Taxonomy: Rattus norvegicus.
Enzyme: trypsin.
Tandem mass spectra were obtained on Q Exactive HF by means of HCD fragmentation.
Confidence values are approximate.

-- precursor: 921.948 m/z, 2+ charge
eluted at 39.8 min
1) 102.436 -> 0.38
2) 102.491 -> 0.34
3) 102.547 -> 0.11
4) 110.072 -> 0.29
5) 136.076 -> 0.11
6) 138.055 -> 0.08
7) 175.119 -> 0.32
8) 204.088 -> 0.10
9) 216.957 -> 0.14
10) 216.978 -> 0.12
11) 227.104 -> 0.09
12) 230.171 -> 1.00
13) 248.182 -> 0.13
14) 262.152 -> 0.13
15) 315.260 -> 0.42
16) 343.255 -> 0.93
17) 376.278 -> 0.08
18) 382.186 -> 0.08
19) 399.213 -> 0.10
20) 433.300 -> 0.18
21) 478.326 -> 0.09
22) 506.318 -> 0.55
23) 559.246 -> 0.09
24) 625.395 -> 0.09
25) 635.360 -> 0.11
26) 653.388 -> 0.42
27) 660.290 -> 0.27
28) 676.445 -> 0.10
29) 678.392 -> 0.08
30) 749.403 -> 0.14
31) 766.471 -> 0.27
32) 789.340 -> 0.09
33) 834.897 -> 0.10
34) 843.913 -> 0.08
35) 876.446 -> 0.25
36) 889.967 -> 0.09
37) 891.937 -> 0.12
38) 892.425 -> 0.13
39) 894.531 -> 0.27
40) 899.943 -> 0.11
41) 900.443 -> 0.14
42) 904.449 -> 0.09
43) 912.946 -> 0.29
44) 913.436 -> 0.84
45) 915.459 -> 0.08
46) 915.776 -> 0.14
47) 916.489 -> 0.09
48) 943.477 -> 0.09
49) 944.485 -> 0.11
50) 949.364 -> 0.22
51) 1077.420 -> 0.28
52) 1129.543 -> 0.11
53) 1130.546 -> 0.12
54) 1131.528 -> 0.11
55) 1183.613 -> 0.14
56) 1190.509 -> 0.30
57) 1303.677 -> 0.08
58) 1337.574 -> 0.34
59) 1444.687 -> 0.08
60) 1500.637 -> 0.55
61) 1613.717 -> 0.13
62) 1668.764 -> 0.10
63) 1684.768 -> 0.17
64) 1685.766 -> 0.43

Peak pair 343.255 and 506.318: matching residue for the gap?
The interval measures 163.063 and matches tyrosine (Y), residue mass 163.063.

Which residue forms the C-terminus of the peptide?
R (arginine).

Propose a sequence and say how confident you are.
[TMT6plex]-LYFLQC[Carbamidomethyl]ETC[Carbamidomethyl]HSR
Match confidence: near certain, 99%

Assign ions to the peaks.
110.072 imm(H), 136.076 imm(Y), 175.119 y1, 230.171 intact tag, 262.152 y2, 315.260 a1, 343.255 b1, 382.186 y3-NH3, 399.213 y3, 478.326 a2, 506.318 b2, 559.246 y4, 625.395 a3, 653.388 b3, 660.290 y5, 766.471 b4, 789.340 y6, 834.897 b11^2, 894.531 b5, 912.946 p-H2O^2, 913.436 p-NH3^2, 949.364 y7, 1077.420 y8, 1183.613 b7, 1190.509 y9, 1337.574 y10, 1444.687 b9, 1500.637 y11, 1668.764 b11

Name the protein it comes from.
Eukaryotic translation initiation factor 2 subunit 2 (Eif2s2, A6KI11), residues 297 to 308.

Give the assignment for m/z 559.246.
m/z 559.246, ion y4, the last 4 residues (CHSR), charge 1+.

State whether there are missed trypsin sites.
The peptide contains none.

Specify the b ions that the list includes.
b1, b2, b3, b4, b5, b7, b9 and b11.